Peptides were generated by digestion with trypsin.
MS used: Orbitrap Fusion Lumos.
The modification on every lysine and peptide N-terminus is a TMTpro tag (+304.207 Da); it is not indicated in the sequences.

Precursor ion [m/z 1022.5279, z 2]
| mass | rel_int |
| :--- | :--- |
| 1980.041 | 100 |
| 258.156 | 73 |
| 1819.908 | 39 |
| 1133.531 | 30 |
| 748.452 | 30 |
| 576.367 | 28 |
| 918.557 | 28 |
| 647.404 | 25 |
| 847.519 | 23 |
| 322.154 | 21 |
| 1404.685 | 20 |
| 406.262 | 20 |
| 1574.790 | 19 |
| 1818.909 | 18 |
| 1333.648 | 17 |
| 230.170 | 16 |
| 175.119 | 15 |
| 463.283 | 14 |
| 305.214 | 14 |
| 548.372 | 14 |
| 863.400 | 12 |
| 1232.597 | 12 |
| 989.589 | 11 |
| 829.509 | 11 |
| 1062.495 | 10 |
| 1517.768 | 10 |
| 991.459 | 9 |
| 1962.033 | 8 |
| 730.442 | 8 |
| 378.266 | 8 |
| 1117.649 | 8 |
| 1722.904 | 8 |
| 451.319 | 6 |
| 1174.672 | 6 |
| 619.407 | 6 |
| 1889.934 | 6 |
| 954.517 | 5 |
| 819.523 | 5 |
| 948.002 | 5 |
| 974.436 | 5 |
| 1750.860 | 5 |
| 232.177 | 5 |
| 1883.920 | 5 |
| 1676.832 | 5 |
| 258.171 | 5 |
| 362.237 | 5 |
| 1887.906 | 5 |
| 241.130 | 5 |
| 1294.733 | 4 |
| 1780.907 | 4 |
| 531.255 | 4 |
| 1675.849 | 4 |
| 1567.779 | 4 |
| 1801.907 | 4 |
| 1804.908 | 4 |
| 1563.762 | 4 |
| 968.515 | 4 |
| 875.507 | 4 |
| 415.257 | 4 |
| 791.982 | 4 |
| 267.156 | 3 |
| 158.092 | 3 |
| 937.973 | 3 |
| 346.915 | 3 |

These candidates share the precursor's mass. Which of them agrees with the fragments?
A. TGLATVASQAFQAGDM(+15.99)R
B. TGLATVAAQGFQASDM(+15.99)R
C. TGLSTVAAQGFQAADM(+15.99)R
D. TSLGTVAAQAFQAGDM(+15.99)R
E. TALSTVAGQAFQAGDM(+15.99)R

TGLATVAAQGFQASDM(+15.99)R, listed as B. Matching b and y ions: 10 for A, 13 for B, 6 for C, 4 for D and 5 for E.

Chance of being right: 99%
Peak annotations: {"175.119": "y1", "322.154": "y2", "406.262": "b1", "463.283": "b2", "576.367": "b3", "647.404": "b4", "748.452": "b5", "847.519": "b6", "918.557": "b7", "989.589": "b8", "1117.649": "b9", "1174.672": "b10", "1722.904": "b15", "158.092": "y1-NH3", "258.156": "y2-CH4SO", "531.255": "y5-CH4SO", "863.400": "y8-CH4SO", "991.459": "y9-CH4SO", "1062.495": "y10-CH4SO", "1133.531": "y11-CH4SO", "1232.597": "y12-CH4SO", "1333.648": "y13-CH4SO", "1404.685": "y14-CH4SO", "1517.768": "y15-CH4SO", "1563.762": "y15-H2O", "1574.790": "y16-CH4SO", "730.442": "b5-H2O", "829.509": "b6-H2O", "378.266": "a1", "548.372": "a3", "619.407": "a4", "819.523": "a6", "305.214": "whole tag"}